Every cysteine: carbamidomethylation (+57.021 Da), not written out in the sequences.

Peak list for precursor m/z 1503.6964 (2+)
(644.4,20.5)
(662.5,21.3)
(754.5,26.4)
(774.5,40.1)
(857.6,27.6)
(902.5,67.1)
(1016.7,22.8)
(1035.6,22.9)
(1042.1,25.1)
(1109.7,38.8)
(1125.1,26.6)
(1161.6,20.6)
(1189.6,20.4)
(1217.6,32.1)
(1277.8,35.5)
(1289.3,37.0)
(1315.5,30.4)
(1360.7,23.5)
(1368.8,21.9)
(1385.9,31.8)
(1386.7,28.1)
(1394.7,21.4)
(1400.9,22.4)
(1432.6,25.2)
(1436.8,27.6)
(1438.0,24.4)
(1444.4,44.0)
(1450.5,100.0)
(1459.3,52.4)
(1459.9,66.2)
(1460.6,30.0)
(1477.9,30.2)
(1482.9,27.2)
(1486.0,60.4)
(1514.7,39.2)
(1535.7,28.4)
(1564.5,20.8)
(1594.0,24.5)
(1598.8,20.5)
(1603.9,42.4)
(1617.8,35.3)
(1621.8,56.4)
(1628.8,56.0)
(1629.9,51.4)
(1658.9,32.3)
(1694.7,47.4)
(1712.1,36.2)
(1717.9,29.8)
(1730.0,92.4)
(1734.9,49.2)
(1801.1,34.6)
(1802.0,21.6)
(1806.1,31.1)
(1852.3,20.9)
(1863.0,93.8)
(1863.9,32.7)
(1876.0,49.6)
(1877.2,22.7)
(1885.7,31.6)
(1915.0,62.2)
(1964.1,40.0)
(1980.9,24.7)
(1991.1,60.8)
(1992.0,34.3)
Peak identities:
- y6+, 662.5
- y12+, 1277.8
- y15+ +DQT, 1621.8
- y16+ +L, 1734.9
- y17+ +Q, 1863.0
- y18+ +Q, 1991.1
- b8+, 902.5
- b9+ +N, 1016.7
- b12+ +QQL, 1385.9
- b14+ +DQ, 1628.8
- b15+ +T, 1730.0
- b17+ +AN, 1915.0
- y6-H2O+, 644.4
- y11-NH3+, 1189.6
- y13-H2O+, 1360.7
- y16-NH3+, 1717.9
- b12-NH3+, 1368.8
- b13-H2O+, 1482.9
- b12+ isotope, 1386.7
- b14+ isotope, 1629.9
- y17+ isotope, 1863.9
- y18+ isotope, 1992.0
Proposed sequence: MSDLLQDVNQQLDQTANTLESTDQDIA
Match probability: 0.90
Alternative assignments: none
Modifications: none | Monoisotopic mass: 3005.3772 Da | Precursor error: +0.4 ppm | Bond coverage: 9 of 26 | Species: Bacillus subtilis | Measured neutral mass: 3005.378 Da | Peptide ends: one end was not made by the enzyme

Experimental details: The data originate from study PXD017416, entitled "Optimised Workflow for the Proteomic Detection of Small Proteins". Source organism: Bacillus subtilis subsp. subtilis str. 168. Sample details: strain: 168 trp+; material: cells (intracellular proteins); extract: Lys-C digest; method: LTQ Orbitrap Elite, CID. Method used for fragmentation: CID. MS2 resolution: low (0.5 m/z tolerance).